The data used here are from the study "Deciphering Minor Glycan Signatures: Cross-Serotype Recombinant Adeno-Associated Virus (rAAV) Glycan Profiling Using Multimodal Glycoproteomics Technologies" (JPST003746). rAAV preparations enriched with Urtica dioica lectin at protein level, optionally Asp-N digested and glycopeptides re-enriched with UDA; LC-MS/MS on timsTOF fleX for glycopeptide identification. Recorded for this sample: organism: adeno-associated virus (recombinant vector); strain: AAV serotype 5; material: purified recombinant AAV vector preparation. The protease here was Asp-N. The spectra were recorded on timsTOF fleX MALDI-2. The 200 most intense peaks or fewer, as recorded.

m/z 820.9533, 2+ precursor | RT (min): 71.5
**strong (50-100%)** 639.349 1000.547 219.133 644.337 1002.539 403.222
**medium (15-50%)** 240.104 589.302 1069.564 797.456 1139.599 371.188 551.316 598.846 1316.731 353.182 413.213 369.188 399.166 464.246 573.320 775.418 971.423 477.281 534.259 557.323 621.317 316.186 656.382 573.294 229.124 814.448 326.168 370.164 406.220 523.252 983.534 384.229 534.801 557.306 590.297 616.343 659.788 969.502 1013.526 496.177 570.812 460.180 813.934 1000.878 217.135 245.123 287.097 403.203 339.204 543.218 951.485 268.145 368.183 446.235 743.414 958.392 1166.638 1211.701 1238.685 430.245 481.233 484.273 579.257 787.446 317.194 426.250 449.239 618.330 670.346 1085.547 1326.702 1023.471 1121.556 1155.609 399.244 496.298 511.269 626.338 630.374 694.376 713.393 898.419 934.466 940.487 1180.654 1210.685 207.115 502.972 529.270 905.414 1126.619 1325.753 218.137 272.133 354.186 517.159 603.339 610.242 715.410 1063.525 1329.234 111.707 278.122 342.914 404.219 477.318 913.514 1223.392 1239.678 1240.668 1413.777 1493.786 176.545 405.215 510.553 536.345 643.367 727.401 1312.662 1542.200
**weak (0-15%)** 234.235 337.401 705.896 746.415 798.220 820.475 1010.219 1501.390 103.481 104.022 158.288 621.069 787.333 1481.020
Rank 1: DPIPKSPFSVAVSPSL [highly likely]
Modifications: none
Molecular formula: C76H121N17O23
Share of listed intensity explained: 14%
Bonds covered: 8 of 15
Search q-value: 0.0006
Order not shown by the fragments: D1-I3, P4-K5, S6-S9, S15-L16
Matched peaks:
- y2, 219.133
- y3, 316.186
- b3, 326.168
- y4, 403.222
- b4-H2O, 405.215
- y5-H2O, 484.273
- b5, 551.316
- y6, 573.320
- b6-NH3, 621.317
- y14-H2O 2+, 705.896
- b9-H2O, 951.485
- b9, 969.502
- b11, 1139.599
- a12, 1210.685
- b12, 1238.685
- b12 isotope, 1239.678